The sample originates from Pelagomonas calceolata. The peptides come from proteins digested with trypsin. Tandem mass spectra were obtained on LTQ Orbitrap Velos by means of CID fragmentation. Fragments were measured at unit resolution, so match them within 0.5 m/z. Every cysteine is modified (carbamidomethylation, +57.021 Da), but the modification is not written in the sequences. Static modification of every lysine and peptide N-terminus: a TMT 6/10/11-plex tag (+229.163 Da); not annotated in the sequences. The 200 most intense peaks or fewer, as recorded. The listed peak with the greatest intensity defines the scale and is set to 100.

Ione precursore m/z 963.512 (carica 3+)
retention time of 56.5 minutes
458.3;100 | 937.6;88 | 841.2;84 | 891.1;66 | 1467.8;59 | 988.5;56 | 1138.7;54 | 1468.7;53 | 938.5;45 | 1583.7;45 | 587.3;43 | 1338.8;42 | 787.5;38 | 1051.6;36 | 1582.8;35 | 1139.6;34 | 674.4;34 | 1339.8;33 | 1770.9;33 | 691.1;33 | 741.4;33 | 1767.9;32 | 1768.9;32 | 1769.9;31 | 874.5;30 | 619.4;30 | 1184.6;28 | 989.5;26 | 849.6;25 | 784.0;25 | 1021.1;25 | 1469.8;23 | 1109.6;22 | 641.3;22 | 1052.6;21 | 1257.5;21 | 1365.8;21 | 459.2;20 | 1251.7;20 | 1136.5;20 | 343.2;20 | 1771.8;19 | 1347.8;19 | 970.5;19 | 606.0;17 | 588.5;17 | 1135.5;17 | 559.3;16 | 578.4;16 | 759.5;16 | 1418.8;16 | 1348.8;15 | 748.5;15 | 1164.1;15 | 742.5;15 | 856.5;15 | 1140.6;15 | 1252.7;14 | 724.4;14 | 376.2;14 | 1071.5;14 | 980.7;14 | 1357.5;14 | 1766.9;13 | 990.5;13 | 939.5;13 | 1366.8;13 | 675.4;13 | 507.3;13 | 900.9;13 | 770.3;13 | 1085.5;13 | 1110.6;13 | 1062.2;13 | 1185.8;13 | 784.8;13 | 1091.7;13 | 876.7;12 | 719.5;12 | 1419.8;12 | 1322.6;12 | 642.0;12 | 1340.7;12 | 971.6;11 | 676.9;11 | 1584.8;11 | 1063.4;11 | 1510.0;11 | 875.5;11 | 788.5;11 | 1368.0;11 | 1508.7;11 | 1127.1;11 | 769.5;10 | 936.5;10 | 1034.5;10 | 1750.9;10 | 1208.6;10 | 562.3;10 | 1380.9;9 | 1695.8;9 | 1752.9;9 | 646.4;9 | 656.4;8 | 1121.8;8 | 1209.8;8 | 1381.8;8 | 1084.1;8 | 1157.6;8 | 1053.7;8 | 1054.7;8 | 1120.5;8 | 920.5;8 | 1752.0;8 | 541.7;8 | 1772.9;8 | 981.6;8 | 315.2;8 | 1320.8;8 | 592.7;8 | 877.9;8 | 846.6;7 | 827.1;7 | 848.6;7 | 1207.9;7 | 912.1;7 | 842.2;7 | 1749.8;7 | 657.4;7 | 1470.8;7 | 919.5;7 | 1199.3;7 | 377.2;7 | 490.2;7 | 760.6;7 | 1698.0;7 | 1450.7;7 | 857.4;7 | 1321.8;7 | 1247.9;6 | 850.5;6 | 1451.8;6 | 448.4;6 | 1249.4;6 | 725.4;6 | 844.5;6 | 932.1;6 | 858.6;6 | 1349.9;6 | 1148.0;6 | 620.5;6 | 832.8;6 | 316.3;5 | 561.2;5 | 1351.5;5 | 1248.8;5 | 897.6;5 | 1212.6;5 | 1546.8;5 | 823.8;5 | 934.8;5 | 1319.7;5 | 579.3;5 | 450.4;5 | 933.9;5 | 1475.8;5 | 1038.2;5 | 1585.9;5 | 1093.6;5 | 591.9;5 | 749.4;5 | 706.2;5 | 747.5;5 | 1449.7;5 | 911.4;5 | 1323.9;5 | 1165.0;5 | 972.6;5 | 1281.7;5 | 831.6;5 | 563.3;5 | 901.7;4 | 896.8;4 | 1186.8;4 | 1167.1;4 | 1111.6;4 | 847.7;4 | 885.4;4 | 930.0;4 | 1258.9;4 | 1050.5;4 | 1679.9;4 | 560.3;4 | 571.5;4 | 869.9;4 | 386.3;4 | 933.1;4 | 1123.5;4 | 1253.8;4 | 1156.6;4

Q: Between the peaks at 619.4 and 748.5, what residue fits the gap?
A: That is a gap of 129.1, so it matches glutamate (E) (residue mass 129.0).

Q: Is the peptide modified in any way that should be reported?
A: No, none to report.

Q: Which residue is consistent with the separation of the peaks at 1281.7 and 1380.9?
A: A difference of 99.2 is observed; it matches valine (V), residue mass 99.1.

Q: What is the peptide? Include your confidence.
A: FAFEKEAVGENVEMTEGSVK [very strong, 99%]

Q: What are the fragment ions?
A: 376.2 = y1; 562.3 = y3; 619.4 = y4; 748.5 = y5; 849.6 = y6; 980.7 = y7; 1109.6 = y8; 1208.6 = y9; 1322.6 = y10; 1508.7 = y12; 724.4 = b4; 606.0 = b6++; 1281.7 = b7; 641.3 = b7++; 1380.9 = b8; 691.1 = b8++; 719.5 = b9++; 784.0 = b10++; 841.2 = b11++; 1071.5 = b15++; 1135.5 = b16++; 1164.1 = b17++; 1257.5 = b19++; 1062.2 = b15-H2O++; 563.3 = y3 M+1; 620.5 = y4 M+1; 725.4 = b4 M+1; 749.4 = y5 M+1; 850.5 = y6 M+1; 981.6 = y7 M+1; 1110.6 = y8 M+1; 1209.8 = y9 M+1; 1381.8 = b8 M+1

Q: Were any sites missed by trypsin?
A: 1, after K5.

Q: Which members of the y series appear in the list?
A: y1, y3, y4, y5, y6, y7, y8, y9, y10 and y12.

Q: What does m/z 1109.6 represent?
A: The peak at m/z 1109.6 is assigned to y8, which represents the last 8 residues (EMTEGSVK), charge 1+.